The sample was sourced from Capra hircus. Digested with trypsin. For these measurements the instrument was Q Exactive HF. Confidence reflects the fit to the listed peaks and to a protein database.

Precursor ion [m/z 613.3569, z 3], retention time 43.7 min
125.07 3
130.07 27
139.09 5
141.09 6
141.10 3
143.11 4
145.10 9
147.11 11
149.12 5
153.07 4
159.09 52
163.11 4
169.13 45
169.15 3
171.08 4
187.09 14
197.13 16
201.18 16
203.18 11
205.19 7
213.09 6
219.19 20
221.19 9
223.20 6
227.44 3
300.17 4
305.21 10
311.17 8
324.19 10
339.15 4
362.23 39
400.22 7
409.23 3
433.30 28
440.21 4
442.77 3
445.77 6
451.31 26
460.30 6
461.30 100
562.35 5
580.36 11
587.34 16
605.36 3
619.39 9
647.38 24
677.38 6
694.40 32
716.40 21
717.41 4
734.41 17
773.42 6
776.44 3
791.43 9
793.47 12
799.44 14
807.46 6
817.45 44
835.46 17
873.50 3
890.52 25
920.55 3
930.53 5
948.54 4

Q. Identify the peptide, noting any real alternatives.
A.
* [+304.2054]-GVWSTLPVNEK[+304.2054] (firm)

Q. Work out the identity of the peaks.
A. 451.31 is y1, 580.36 is y2, 694.40 is y3, 793.47 is y4, 890.52 is y5, 445.77 is y5 2+, 362.23 is b1, 461.30 is b2, 647.38 is b3, 734.41 is b4, 835.46 is b5, 948.54 is b6, 562.35 is y2-H2O, 677.38 is y3-NH3, 776.44 is y4-NH3, 873.50 is y5-NH3, 587.34 is y8-H2O 2+, 716.40 is b4-H2O, 817.45 is b5-H2O, 930.53 is b6-H2O, 433.30 is a2, 619.39 is a3, 807.46 is a5, 920.55 is a6, 169.13 is PV-CO internal, 197.13 is PV internal, 311.17 is PVN internal, 440.21 is PVNE internal, 159.09 is imm. W, 305.21 is intact tag

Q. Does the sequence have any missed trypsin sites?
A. There are none.

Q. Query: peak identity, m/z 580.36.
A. The peak at m/z 580.36 is assigned to y2, which represents the last 2 residues (EK), charge 1+.

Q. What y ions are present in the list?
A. y1, y2, y3, y4 and y5.

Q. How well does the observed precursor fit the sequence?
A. Error -3.8 ppm vs. calculated m/z 613.3592.